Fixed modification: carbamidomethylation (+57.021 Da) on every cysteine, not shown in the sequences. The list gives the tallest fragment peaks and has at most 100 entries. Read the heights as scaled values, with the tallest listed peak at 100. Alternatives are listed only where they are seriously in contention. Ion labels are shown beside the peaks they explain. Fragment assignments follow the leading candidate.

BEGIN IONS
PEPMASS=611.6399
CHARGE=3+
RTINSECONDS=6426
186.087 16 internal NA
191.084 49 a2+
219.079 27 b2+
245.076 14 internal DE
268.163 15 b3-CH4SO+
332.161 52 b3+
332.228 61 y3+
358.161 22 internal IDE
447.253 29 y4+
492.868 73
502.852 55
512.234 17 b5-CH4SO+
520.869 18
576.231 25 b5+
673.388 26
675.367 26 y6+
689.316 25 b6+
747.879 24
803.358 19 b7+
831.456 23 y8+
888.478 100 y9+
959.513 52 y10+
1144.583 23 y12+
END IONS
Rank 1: M[+15.9949]AIDEINAAGGVEVDGKK (99%)
Mods: oxidation on M1
Theoretical neutral mass: 1831.8986 Da
Precursor error: -0.4 ppm
Backbone bonds with an ion: 11 of 17
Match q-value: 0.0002
Order not fixed by the main ion series: M1-A2, D4-E5, G11-V12, E13-V14, G16-K18

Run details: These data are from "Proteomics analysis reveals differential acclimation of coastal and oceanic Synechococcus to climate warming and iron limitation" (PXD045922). Conditions of this sample: organism: Synechococcus sp; material: cells; medium: Aquil synthetic seawater. The proteins underwent trypsin digestion. Mass spectrometer: Q Exactive.